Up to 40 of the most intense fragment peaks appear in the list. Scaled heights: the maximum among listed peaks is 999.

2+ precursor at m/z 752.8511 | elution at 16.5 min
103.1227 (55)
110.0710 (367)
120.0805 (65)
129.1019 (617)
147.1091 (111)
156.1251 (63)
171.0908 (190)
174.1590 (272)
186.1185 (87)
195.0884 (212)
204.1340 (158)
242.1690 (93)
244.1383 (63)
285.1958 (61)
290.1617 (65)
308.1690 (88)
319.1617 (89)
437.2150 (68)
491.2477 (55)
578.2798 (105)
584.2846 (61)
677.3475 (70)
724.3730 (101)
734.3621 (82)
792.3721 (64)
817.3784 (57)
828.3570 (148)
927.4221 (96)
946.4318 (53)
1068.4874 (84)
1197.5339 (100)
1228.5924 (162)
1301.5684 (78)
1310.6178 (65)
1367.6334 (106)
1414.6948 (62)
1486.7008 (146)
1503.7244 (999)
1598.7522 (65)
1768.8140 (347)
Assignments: 129.10 [y1-H2O] | 110.07 [immonium H] | 195.09 [b2] | 204.13 [y2] | 828.36 [b7] | 1367.63 [y13] | 578.28 [y6] | 1197.53 [y11] | 927.42 [b8] | 319.16 [y3] | 308.17 [b3] | 1068.49 [y10] | 1301.57 [b12] | 677.35 [y7] | 437.22 [b4] | 120.08 [immonium F] | 1310.62 [y12] | 290.16 [b3-H2O] | 792.37 [y8] | 584.28 [b5] | 491.25 [y5]
Suggested sequence: HGIEFEDVSTADGK - confident, 99%
Mods: none
Elemental formula: C64H97N17O25
Calculated mass: 1503.6842 Da
Share of listed intensity explained: 47%
Backbone bonds with an ion: 11 of 13
Termini: one end was not made by the enzyme
Order taken from the database: T10-A11, G13-K14

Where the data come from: The protease used was trypsin.